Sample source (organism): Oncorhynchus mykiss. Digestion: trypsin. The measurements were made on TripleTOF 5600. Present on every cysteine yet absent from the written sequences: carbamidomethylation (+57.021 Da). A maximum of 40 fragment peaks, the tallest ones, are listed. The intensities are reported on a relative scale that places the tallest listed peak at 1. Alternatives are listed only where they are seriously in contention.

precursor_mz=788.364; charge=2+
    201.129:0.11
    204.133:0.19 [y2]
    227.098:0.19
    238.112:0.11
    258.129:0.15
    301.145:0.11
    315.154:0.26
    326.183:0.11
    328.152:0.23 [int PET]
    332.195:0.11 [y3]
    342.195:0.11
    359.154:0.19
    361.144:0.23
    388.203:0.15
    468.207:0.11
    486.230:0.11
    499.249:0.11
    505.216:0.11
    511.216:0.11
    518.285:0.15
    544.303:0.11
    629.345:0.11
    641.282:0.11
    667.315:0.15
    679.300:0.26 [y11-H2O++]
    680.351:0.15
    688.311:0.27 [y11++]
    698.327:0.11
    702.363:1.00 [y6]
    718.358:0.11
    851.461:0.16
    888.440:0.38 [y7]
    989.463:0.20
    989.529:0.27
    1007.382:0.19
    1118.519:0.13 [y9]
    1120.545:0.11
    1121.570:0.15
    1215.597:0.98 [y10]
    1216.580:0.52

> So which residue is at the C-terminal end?
Lysine, written K.

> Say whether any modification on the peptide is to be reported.
Negative.

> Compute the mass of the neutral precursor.
Using (m/z − 1.00728) × 2, the mass is 1574.713 Da.

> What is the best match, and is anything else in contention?
1) SLCPETWPSWQGK 0.99

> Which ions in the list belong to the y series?
y2, y3, y6, y7, y9, y10 and y11.

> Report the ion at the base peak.
Peak at m/z 702.363, assigned y6: the last 6 residues (PSWQGK), charge 1+.